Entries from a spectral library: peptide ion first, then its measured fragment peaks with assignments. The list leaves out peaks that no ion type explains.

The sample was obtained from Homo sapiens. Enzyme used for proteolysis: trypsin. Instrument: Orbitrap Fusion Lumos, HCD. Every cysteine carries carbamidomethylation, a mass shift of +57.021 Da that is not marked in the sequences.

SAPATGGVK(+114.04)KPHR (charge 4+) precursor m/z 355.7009
<pre>
mz:131.081; I:94; id:a2
mz:141.102; I:61; id:internal AP-28
mz:159.076; I:20; id:b2
mz:169.097; I:23; id:internal AP
mz:175.118; I:47; id:y1
mz:205.118; I:7; id:y3^2
mz:216.097; I:9; id:internal TGG
mz:235.118; I:13; id:internal PH
mz:295.151; I:6; id:y2-17
mz:312.179; I:13; id:y2
mz:314.218; I:7; id:internal VK(+114.04)-28
mz:342.214; I:7; id:internal VK(+114.04)
mz:371.241; I:14; id:internal K(+114.04)K
mz:384.189; I:6; id:internal PATGG
mz:390.234; I:17; id:y5^2
mz:392.203; I:11; id:y3-17
mz:399.235; I:9; id:internal GVK(+114.04)
mz:409.230; I:100; id:y3
mz:439.769; I:16; id:y6^2
mz:468.281; I:21; id:y7^2
mz:496.791; I:16; id:y8^2
mz:537.327; I:35; id:y4
mz:547.311; I:11; id:y9^2
mz:582.830; I:9; id:y10^2
mz:779.466; I:25; id:y5
mz:935.545; I:10; id:y7
mz:992.575; I:12; id:y8
</pre>
Probability correct: 0.98